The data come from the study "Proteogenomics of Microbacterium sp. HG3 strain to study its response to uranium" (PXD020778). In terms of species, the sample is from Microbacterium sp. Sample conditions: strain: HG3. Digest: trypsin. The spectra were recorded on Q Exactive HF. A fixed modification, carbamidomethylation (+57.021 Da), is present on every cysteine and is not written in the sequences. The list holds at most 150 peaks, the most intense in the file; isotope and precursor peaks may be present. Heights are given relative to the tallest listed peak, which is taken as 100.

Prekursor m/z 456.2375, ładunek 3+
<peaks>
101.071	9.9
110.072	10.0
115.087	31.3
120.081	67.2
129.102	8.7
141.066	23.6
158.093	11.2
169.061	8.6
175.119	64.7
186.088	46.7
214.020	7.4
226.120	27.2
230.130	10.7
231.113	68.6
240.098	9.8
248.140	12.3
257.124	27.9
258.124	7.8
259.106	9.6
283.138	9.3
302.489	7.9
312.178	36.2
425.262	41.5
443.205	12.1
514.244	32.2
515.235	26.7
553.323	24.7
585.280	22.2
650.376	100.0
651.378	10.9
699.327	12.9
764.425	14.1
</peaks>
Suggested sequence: QFANAANPQIHR 99%
Mass error: +0.4 ppm
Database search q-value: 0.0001
Residues whose order the peaks leave open: Q1-A6
Explained peaks: y1 at 175.119, y2 at 312.178, y3 at 425.262, y4 at 553.323, y5 at 650.376, y6 at 764.425, y1-NH3 at 158.093, b2-H2O at 258.124, b2-NH3 at 259.106, b4-H2O at 443.205, b5-H2O at 514.244, b5-NH3 at 515.235, b6-H2O at 585.280, b7-H2O at 699.327, a1 at 101.071, a2 at 248.140, int. AN at 186.088, int. PQ at 226.120, int. ANA at 257.124, H immonium at 110.072, F immonium at 120.081, y5 M+1 at 651.378